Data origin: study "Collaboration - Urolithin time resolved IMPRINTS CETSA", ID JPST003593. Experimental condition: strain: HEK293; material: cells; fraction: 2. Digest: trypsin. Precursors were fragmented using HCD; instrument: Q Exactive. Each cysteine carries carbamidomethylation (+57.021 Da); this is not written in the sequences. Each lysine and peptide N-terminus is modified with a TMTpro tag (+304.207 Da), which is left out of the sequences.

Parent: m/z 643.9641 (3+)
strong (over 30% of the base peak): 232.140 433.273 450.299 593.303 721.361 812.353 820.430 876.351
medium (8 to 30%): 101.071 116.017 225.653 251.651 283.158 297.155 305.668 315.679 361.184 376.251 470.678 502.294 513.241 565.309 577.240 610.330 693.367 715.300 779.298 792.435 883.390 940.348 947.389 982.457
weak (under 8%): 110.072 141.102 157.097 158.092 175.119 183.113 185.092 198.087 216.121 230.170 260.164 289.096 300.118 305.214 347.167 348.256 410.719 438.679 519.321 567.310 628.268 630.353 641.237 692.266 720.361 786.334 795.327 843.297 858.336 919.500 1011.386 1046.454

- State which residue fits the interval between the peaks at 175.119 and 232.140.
  With a residue mass of 57.021, glycine (G) matches the gap of 57.021.

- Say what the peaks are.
  175.119  y1
232.140  y2
347.167  y3
641.237  y5
843.297  y7
940.348  y8
470.678  y8²⁺
1011.386  y9
376.251  b1
433.273  b2
593.303  b3
721.361  b4
820.430  b5
919.500  b6
158.092  y1-NH3
577.240  y5-CH4SO
692.266  y6-CH4SO
779.298  y7-CH4SO
876.351  y8-CH4SO
438.679  y8-CH4SO²⁺
947.389  y9-CH4SO
1046.454  y10-CH4SO
348.256  a1
565.309  a3
693.367  a4
792.435  a5
300.118  int PSD
101.071  imm Q
305.214  cleaved tag

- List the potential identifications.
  {"AGCQVVAPSDM(ox)M(ox)DGR": "99%"}

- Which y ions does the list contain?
  y1, y2, y3, y5, y7, y8 and y9.

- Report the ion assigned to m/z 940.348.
  Ion: y8. m/z: 940.348. Corresponds to the last 8 residues (PSDMMDGR), charge 1+.

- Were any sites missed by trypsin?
  No missed cleavages.